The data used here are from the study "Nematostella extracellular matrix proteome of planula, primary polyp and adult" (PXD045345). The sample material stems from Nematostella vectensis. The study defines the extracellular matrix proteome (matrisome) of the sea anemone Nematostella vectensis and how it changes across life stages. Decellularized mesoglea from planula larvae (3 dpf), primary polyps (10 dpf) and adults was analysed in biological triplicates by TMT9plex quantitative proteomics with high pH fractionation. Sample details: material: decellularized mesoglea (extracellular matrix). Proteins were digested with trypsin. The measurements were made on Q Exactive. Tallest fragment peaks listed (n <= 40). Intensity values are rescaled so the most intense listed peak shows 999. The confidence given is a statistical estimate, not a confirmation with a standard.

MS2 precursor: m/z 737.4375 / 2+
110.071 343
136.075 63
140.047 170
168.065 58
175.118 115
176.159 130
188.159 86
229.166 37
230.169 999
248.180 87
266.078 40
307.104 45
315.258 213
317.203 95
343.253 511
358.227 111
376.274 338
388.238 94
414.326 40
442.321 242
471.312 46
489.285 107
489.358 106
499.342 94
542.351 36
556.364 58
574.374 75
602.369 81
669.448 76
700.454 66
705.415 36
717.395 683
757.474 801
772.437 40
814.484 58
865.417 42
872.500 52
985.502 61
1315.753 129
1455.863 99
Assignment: [TMT6plex]-SATLDPGNIK[TMT6plex] - 0.99
Modified residues: a TMT 6/10/11-plex tag on the N-terminus and a TMT 6/10/11-plex tag on K10; Formula: C59[13C]8H114N14[15N]2O20; Precursor error: +0.0 ppm; Matched intensity: 53%; Bonds covered: 7 of 9; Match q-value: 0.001; Protein match: FF domain-containing protein (NEMVEDRAFT_v1g220829, A7T1A4); Position in protein: 25-34; Protein's organism: Nematostella vectensis; Order not fixed by the main ion series: P6-N8
Ion assignments: 230.169 is tag ion, 317.203 is b1, 376.274 is y1, 388.238 is b2, 489.285 is b3, 489.358 is y2, 574.374 is a4, 602.369 is b4, 717.395 is b5, 757.474 is y5, 872.500 is y6, 985.502 is b8